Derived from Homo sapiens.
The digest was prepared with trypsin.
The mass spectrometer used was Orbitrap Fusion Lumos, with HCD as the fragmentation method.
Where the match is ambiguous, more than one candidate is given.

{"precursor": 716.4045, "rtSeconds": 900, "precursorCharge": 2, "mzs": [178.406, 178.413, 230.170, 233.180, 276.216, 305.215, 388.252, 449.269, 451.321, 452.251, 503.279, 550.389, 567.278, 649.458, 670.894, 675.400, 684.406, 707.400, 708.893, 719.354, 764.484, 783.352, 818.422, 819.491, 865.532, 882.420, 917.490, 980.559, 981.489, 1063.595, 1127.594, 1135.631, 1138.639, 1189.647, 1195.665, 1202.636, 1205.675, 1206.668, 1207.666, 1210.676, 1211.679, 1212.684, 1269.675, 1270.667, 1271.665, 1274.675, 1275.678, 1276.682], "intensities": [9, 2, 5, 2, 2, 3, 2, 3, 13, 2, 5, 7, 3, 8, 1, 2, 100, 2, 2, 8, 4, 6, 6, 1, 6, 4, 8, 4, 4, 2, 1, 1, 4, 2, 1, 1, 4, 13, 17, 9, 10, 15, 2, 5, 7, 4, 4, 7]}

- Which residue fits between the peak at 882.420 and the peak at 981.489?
  gap=99.069; residue=valine (V); residue mass=99.068

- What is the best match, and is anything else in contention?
  [TMTpro]-M[Oxidation]DTDVVK[TMTpro]
Confidence: very high, 99%

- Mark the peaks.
  - 305.215: whole tag
- 451.321: y1
- 452.251: b1
- 503.279: b2-CH4SO
- 550.389: y2
- 567.278: b2
- 649.458: y3
- 684.406: parent-CH4SO++
- 707.400: parent-H2O++
- 719.354: b4-CH4SO
- 764.484: y4
- 783.352: b4
- 818.422: b5-CH4SO
- 865.532: y5
- 882.420: b5
- 917.490: b6-CH4SO
- 980.559: y6
- 981.489: b6

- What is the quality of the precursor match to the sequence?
  m/z (calc) = 716.4041; error = +0.6 ppm.

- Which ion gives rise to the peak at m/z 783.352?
  The ion b4 gives the peak at m/z 783.352; it corresponds to the first 4 residues (MDTD), charge 1+.